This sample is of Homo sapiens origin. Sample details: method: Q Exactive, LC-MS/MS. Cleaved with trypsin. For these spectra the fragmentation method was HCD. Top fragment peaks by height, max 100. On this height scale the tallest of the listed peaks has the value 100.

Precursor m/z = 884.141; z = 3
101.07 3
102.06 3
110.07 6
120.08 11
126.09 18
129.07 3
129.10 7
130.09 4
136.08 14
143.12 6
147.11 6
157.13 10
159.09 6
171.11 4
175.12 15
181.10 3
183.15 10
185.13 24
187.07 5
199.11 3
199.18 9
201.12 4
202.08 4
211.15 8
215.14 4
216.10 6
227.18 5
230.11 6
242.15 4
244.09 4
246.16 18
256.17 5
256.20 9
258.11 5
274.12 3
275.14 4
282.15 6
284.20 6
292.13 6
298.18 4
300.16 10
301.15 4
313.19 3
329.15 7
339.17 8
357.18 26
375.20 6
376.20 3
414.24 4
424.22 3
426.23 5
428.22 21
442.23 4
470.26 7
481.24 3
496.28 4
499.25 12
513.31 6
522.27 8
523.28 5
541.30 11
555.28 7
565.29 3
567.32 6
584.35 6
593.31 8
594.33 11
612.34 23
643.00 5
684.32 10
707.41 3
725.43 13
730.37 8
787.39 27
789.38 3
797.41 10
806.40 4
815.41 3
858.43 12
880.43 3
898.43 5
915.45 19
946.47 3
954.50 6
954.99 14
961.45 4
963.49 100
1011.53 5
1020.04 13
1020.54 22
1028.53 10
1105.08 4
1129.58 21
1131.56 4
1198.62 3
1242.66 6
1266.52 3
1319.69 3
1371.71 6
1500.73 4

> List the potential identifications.
* IAAGEK[Acetyl]IPLSQEEITLQGHAFEAR, firm

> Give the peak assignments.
{"y1": 175.12, "y2": 246.16, "y3": 375.20, "y4": 522.27, "y5": 593.31, "y6": 730.37, "y7": 787.39, "y8": 915.45, "y9": 1028.53, "y10": 1129.58, "y10²⁺": 565.29, "y11": 1242.66, "y12": 1371.71, "y15²⁺": 858.43, "y17²⁺": 963.49, "y18²⁺": 1020.04, "y19²⁺": 1105.08, "b2": 185.13, "b3": 256.17, "b4": 313.19, "b5": 442.23, "b6": 612.34, "b7": 725.43, "y14-NH3²⁺": 806.40, "y17-H2O²⁺": 954.50, "y17-NH3²⁺": 954.99, "y18-NH3²⁺": 1011.53, "b5-H2O": 424.22, "b6-H2O": 594.33, "b7-H2O": 707.41, "b11-NH3²⁺": 567.32, "b19-H2O²⁺": 1020.54, "a2": 157.13, "a5": 414.24, "a6": 584.35, "int. AG": 129.07, "int. IP-CO": 183.15, "int. GE": 187.07, "int. LS": 201.12, "int. IP": 211.15, "int. IT": 215.14, "int. SQ": 216.10, "int. QE-CO": 230.11, "int. LQ": 242.15, "int. K[Acetyl]I-CO": 256.20, "int. QE": 258.11, "int. EK[Acetyl]-H2O": 282.15, "int. K[Acetyl]I": 284.20, "int. PLS": 298.18, "int. EK[Acetyl]": 300.16, "int. AAGE": 329.15, "int. GEK[Acetyl]-H2O": 339.17, "int. GEK[Acetyl]": 357.18, "int. PLSQ": 426.23, "int. AGEK[Acetyl]": 428.22, "int. GEK[Acetyl]I": 470.26, "int. PLSQE": 555.28, "int. PLSQEE": 684.32, "immonium Q": 101.07, "immonium E": 102.06, "immonium H": 110.07, "immonium F": 120.08, "immonium K(ac)-NH3": 126.09, "immonium K(ac)": 143.12}

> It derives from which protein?
Methylcrotonoyl-CoA carboxylase subunit alpha, mitochondrial (MCCC1, Q96RQ3), residues 362 to 385.

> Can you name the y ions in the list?
y1, y2, y3, y4, y5, y6, y7, y8, y9, y10, y11, y12, y15, y17, y18 and y19.